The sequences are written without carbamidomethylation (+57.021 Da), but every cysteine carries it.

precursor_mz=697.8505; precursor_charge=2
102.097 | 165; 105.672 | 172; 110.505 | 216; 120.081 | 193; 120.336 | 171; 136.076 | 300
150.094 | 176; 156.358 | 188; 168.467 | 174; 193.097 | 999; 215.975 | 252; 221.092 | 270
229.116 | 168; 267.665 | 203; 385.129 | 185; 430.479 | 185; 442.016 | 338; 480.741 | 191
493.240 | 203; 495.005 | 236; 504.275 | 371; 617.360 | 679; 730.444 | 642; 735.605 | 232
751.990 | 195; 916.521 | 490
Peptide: GYEEWILSEIR - 99%
Formula: C64H95N15O20
Bonds covered: 5 of 10
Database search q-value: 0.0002
Source protein: Actinin alpha 4 (ACTN4, A0A671W9K9)
Taxon: Sparus aurata
Measured neutral mass: 1393.686 Da
Residues whose order the peaks leave open: G1-Y2, S8-R11
Ion assignments: y4 (504.275), y5 (617.360), y6 (730.444), y7 (916.521), b2 (221.092), a2 (193.097), Imm-Y (136.076)

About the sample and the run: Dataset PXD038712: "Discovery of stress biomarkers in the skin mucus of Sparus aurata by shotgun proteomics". Material from Sparus aurata was analysed. Cleaved with trypsin. Acquired on Q Exactive.